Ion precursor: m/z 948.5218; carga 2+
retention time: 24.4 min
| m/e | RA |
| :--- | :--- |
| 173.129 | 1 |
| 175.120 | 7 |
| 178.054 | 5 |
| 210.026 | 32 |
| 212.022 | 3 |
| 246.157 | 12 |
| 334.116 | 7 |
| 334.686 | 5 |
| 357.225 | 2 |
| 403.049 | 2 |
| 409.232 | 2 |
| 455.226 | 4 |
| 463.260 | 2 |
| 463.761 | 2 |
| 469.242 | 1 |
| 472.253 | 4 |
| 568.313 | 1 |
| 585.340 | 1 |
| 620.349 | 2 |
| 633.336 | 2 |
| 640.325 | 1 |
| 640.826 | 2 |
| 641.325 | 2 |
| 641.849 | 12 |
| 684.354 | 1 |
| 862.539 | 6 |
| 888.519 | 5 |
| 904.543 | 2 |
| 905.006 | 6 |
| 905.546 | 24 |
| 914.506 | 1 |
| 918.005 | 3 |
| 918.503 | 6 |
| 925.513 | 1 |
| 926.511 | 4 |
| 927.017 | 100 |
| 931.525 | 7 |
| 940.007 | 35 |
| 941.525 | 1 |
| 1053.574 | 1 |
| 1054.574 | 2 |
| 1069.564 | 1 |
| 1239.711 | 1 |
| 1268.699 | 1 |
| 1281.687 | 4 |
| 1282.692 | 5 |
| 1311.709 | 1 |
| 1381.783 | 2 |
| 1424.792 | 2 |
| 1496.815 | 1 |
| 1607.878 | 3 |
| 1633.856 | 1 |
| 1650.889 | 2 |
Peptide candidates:
1. [Carbamyl]-TVREVAKEQQVLPEAR (speculative, 20%)
2. TVREVAK[Carbamyl]EQQVLPEAR (speculative, 15%)
Measured neutral mass: 1895.029 Da
Annotated peaks (best match):
175.120 → y1
246.157 → y2
455.226 → y4-NH3
472.253 → y4
568.313 → y5-NH3
585.340 → y5
940.007 → precursor-NH3++
1069.564 → y9
1268.699 → y11
1311.709 → b11
1424.792 → b12
1496.815 → y13
1633.856 → b14-NH3
1650.889 → b14

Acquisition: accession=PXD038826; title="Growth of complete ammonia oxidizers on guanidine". Source organism: Candidatus Nitrospira inopinata. Enzyme used for proteolysis: trypsin. Tandem mass spectra were obtained on Q Exactive HF by means of HCD fragmentation.